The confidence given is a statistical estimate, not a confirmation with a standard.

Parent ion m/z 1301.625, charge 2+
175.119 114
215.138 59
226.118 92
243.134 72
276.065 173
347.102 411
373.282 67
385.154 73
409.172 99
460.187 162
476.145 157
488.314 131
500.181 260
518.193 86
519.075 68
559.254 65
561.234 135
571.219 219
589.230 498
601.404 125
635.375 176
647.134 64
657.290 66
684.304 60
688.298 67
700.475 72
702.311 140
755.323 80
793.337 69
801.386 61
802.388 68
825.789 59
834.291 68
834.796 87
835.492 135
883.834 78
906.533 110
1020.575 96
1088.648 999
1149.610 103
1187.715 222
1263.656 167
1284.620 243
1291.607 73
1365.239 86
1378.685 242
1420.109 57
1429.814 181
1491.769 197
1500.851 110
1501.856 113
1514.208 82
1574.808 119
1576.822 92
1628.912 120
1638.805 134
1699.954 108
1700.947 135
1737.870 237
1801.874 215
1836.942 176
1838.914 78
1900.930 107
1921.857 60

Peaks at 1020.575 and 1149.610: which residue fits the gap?
The gap amounts to 129.035; the matching residue is glutamate (E) at residue mass 129.043.

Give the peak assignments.
a(2)+ (215.138), b(2)+ (243.134), internal-C(cam)DA (347.102), y(3)+ (373.282), b(3)-H2O+ (385.154), internal-IC(cam)DA (460.187), y(4)+ (488.314), b(4)-H2O+ (500.181), b(4)+ (518.193), a(5)+ (561.234), b(5)-H2O+ (571.219), b(5)+ (589.230), y(5)+ (635.375), b(6)-H2O+ (684.304), b(6)+ (702.311), b(7)+ (801.386), y(7)+ (835.492), y(8)+ (906.533), y(9)+ (1020.575), y(10)+ (1149.610), y(11)+ (1263.656), y(12)+ (1378.685), y(13)+ (1491.769), y(14)-CH4SO+ (1574.808), y(14)+ (1638.805), y(15)-CH4SO+ (1737.870), y(15)+ (1801.874), y(16)-CH4SO+ (1836.942), y(16)+ (1900.930)

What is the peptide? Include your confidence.
EIC(cam)DAIVYM(ox)LDNENASIFDLLK 0.99

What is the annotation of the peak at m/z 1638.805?
The peak at m/z 1638.805 is the ion y(14)+, which here means the last 14 residues (MLDNENASIFDLLK), charge 1+.

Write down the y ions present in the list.
y3, y4, y5, y7, y8, y9, y10, y11, y12, y13, y14, y15 and y16.

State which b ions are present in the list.
b2, b4, b5, b6 and b7.